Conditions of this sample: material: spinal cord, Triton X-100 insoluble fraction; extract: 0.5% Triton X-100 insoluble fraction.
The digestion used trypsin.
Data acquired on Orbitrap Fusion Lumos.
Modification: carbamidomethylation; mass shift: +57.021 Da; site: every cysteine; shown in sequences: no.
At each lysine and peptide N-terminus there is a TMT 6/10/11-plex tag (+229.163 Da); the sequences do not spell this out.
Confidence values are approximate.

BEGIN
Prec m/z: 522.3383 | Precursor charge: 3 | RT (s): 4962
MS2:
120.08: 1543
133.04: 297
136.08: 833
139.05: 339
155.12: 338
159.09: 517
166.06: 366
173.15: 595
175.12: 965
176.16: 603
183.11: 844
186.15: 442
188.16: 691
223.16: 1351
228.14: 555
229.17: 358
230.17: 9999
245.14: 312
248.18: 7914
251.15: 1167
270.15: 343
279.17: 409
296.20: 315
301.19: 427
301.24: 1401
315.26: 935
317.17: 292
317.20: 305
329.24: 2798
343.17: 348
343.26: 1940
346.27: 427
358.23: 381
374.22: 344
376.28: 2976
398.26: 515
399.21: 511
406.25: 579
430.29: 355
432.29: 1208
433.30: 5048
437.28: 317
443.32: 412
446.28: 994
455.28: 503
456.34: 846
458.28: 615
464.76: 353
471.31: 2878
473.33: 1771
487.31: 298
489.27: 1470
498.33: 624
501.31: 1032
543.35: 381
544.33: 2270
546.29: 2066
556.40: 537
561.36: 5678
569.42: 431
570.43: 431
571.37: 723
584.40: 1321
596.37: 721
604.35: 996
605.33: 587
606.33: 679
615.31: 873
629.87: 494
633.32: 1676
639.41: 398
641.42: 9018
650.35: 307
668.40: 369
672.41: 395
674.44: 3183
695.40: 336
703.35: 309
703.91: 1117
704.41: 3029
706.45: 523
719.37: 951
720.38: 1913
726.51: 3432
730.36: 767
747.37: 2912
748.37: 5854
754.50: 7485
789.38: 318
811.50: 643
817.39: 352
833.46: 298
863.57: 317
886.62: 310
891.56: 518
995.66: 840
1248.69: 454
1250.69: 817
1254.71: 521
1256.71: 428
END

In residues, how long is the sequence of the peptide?
Its length is 10 residues.

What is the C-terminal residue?
It is lysine (K).

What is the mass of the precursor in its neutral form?
The neutral mass is 1563.993 Da, from (m/z − 1.00728) × 3.

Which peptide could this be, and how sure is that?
{"LQLGLHLQGK": "firm"}

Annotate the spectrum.
cleaved tag 230.17; a1 315.26; b1 343.26; y1 376.28; y5²⁺ 406.25; y2 433.30; b6-H2O²⁺ 437.28; a2 443.32; b6²⁺ 446.28; b2 471.31; y3-H2O 543.35; y3-NH3 544.33; a3 556.40; y3 561.36; b3 584.40; b4 641.42; y4 674.44; a5 726.51; b5 754.50; y5 811.50; a6 863.57; b6 891.56

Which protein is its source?
WD repeat-containing protein 18 (Wdr18, Q4VBE8), residues 359 to 368.

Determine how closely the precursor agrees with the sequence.
Taking 522.3362 as the calculated m/z, the error equals +4.1 ppm.